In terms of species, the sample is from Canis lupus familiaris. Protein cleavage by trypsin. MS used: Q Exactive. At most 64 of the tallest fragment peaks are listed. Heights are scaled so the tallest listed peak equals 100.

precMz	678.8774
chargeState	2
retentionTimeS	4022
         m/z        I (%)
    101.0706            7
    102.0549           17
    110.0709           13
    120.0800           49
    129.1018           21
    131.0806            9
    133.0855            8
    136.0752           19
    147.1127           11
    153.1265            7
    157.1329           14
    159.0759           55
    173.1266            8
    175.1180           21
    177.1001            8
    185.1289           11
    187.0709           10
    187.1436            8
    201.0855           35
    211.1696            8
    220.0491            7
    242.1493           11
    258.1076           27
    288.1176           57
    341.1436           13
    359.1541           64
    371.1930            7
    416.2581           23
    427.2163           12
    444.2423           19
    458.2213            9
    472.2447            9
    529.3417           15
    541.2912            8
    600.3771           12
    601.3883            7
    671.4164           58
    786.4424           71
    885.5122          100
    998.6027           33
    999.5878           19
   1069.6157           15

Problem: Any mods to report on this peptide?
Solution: No reportable modification.

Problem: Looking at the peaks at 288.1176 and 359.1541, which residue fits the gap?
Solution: Between the peaks lies a gap of 71.0365, matching alanine (A), for which the residue mass is 71.0371.

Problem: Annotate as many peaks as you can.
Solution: {"imm. E": 102.0549, "a2": 131.0806, "internal AI-CO": 157.1329, "b2": 159.0759, "y1": 175.1180, "internal AI": 185.1289, "internal GE": 187.0709, "internal EA": 201.0855, "internal ALG": 242.1493, "internal GEA": 258.1076, "b3": 288.1176, "b4-H2O": 341.1436, "b4": 359.1541, "internal GEAI": 371.1930, "y4": 416.2581, "a5": 444.2423, "b5": 472.2447, "y5": 529.3417, "y6": 600.3771, "y7": 671.4164, "y8": 786.4424, "y9": 885.5122, "y10": 998.6027, "y11": 1069.6157}

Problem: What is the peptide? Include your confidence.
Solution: TGEAIVDAALGALR (0.99)

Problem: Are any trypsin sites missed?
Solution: Missed sites: 0.

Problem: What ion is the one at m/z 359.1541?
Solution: The m/z 359.1541 peak is b4, meaning the first 4 residues (TGEA), charge 1+.